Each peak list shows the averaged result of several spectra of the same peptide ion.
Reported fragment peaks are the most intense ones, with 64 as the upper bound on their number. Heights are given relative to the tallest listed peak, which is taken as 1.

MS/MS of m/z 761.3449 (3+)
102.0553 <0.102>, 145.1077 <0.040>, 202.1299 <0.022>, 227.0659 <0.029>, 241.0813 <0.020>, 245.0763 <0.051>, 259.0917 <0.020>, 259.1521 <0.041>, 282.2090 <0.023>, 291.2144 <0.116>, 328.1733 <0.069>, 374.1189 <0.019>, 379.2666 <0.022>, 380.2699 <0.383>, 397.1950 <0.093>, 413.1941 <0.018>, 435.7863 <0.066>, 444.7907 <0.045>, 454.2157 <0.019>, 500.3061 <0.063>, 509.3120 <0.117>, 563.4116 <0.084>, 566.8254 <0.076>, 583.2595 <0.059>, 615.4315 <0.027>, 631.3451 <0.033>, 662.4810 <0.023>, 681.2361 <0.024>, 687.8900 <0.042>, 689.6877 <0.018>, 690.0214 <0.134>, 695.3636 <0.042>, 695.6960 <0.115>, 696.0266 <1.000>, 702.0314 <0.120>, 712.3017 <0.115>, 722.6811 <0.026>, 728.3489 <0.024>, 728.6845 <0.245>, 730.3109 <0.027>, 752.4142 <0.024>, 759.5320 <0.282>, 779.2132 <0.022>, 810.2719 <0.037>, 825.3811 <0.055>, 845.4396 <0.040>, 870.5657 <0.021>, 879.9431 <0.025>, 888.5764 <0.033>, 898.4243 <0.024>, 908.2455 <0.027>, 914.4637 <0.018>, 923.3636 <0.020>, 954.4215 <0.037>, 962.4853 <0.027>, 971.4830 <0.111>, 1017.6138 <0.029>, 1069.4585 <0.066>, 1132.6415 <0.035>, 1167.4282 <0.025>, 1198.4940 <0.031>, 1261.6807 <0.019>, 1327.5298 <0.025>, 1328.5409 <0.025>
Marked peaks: 291.21 (y1 +K[iTRAQ4plex]); 563.41 (y2 +K[iTRAQ4plex]); 282.21 (y2^2); 662.48 (y3 +V); 759.53 (y4 +P); 380.27 (y4^2); 888.58 (y5 +E); 444.79 (y5^2); 1017.61 (y6 +E); 509.31 (y6^2); 1132.64 (y7 +D); 566.83 (y7^2); 1261.68 (y8 +E); 631.35 (y8^2); 687.89 (y9^2 +L); 752.41 (y10^2 +E); 845.44 (y12^2 +GE); 202.13 (b1 +[iTRAQ4plex]-G); 259.15 (b2 +G); 779.21 (b6); 908.25 (b7 +E); 870.57 (y5-18); 435.79 (y5-18^2); 500.31 (y6-18^2); 879.94 (y13-98^2); 328.17 (b3-98); 681.24 (b6-98); 810.27 (b7-98); 923.36 (b8-98); 1167.43 (b10-98); 728.68 (parent-98^3); 227.07 (internal ED-18); 241.08 (internal EE-18); 245.08 (internal ED); 259.09 (internal EE); 374.12 (internal EDE); 102.06 (Imm-E); 145.11 (whole tag)
Assignment: [iTRAQ4plex]-GGS[Phospho]S[Phospho]GEELEDEEPVK[iTRAQ4plex]K[iTRAQ4plex]
Confidence: very strong, 99%
Other contenders: none
Modifications: an iTRAQ 4-plex tag on the N-terminus, phosphorylation on S3, phosphorylation on S4, an iTRAQ 4-plex tag on K15 and an iTRAQ 4-plex tag on K16 | Formula: C81[13C]9H150N21[15N]3O40P2 | Bonds covered: 13 of 15 | Protein's organism: Mus musculus

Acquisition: Sampled organism(s): Mus musculus. Fragmented by HCD.